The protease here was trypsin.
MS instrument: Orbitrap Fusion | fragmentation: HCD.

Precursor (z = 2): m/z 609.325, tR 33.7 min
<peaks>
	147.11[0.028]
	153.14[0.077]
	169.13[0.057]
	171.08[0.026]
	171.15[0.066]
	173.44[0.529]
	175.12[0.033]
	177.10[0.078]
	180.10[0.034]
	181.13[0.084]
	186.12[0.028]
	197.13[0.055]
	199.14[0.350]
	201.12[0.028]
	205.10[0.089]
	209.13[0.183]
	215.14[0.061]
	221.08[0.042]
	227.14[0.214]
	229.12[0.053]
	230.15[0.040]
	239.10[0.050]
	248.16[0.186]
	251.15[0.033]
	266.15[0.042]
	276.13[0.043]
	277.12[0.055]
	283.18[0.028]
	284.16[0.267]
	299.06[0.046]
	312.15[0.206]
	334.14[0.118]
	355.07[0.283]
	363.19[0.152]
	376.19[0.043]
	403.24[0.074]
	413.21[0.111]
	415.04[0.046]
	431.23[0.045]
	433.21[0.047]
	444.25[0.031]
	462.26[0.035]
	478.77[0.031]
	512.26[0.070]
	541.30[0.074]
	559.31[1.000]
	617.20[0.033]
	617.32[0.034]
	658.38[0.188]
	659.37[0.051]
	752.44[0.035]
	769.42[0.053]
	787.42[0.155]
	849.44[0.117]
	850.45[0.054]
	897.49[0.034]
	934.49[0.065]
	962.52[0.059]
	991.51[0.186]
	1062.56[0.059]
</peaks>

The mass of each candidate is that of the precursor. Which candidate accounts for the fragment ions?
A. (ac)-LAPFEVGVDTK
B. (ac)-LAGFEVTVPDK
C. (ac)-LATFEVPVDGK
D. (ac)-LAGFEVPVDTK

Best fit: D
Ion matches (b and y): 7 for A, 10 for B, 4 for C and 13 for D.

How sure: 90%
Ion assignments: y1 (147.11) | y2 (248.16) | y3 (363.19) | y4 (462.26) | y5 (559.31) | y6 (658.38) | y7 (787.42) | y8 (934.49) | y9 (991.51) | y10 (1062.56) | b2 (227.14) | b3 (284.16) | b4 (431.23) | y2-H2O (230.15) | y5-H2O (541.30) | y7-H2O (769.42) | b2-H2O (209.13) | b3-H2O (266.15) | a2 (199.14) | a4 (403.24) | VP-CO internal (169.13) | GF-CO internal (177.10) | VP internal (197.13) | EV-CO internal (201.12) | GF internal (205.10) | EV internal (229.12) | AGF internal (276.13) | FE internal (277.12) | PVD internal (312.15) | GFE internal (334.14) | FEV internal (376.19) | GFEV internal (433.21)